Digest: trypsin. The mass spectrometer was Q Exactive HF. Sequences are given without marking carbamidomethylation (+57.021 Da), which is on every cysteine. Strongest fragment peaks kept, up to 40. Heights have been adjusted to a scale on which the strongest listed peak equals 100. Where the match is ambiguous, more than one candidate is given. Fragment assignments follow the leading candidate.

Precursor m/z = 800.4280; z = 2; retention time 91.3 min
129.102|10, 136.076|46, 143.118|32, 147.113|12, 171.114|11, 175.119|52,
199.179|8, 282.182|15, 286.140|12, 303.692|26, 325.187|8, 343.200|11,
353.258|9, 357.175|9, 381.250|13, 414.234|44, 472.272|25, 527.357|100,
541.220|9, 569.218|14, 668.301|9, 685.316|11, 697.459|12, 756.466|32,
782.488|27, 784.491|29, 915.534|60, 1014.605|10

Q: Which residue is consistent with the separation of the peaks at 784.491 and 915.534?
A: The spacing of 131.043 matches methionine (M), whose residue mass is 131.040.

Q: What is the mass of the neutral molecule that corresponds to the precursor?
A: 1598.841 Da, calculated as (m/z − 1.00728) × 2.

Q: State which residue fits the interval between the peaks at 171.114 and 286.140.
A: The distance between the peaks is 115.026, which fits the residue mass of aspartate (D), 115.027.

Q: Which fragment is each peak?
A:
129.102	y1-18
143.118	a2
147.113	y1
171.114	b2
282.182	int PLA
286.140	b3
357.175	b4
381.250	int GIPL
527.357	y5
569.218	b6-17
668.301	b7-17
685.316	b7
697.459	y7
784.491	y8
915.534	y9
1014.605	y10

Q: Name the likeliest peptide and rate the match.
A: GIDADNVMSGIPLAVK - 99%

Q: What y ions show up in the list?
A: y1, y5, y7, y8, y9 and y10.

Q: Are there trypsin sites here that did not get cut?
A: No missed sites.

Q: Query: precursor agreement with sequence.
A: The calculated m/z comes out at 800.4242, for an error of +4.8 ppm.